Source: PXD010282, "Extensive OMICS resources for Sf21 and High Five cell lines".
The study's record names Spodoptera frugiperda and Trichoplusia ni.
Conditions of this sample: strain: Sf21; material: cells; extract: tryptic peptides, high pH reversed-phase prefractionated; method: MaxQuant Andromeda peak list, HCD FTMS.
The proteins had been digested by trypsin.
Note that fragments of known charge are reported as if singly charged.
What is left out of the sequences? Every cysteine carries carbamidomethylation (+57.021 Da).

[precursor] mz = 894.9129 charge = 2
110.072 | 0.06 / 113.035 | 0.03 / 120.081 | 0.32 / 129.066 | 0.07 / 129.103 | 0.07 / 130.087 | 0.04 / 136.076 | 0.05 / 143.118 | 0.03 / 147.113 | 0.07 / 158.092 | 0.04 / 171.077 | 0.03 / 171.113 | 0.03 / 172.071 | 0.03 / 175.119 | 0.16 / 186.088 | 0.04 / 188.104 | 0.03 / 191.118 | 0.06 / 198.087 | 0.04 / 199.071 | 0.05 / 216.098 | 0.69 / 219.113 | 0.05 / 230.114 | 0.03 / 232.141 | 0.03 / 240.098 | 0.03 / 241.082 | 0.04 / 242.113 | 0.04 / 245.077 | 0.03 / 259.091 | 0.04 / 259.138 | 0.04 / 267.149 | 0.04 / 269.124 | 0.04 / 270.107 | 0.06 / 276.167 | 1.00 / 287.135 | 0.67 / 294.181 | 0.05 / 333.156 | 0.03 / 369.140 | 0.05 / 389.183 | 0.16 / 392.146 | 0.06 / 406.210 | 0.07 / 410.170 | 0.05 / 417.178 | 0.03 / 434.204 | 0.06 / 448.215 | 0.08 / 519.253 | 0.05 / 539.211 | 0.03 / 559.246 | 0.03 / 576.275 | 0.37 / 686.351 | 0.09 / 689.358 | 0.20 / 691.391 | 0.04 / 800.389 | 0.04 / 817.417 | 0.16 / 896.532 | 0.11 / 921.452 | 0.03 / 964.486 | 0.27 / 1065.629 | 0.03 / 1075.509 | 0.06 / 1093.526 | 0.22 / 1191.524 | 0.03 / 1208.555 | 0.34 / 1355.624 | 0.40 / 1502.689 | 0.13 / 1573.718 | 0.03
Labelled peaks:
F immonium 120.081
internal-GA 129.066
internal-IG-CO 143.118
y1-NH3 158.092
internal-IG 171.113
y1 175.119
internal-NA 186.088
a2 188.104
internal-AF-CO 191.118
b2-H2O 198.087
b2-NH3 199.071
b2 216.098
internal-AF 219.113
internal-DE 245.077
a3 259.138
b3-H2O 269.124
b3-NH3 270.107
y2 276.167
b3 287.135
internal-NAF 333.156
internal-FDE 392.146
a4 406.210
internal-FFD 410.170
b4-NH3 417.178
b4 434.204
y4 448.215
y5 519.253
internal-FFDE 539.211
y6-NH3 559.246
y6 576.275
y7 689.358
y8-NH3 800.389
y8 817.417
y9 964.486
y10-H2O 1075.509
y10 1093.526
y11-NH3 1191.524
y11 1208.555
y12 1355.624
y13 1502.689
y14 1573.718
Ranked matches: {"TNAFFDEFQIGAGDTR": 0.99}
Theoretical neutral mass: 1787.8115 Da
Mass error: -0.1 ppm
Intensity explained: 84%
Bonds covered: 13 of 15
Neutral mass: 1787.811 Da
Order taken from the database: T1-N2, G13-D14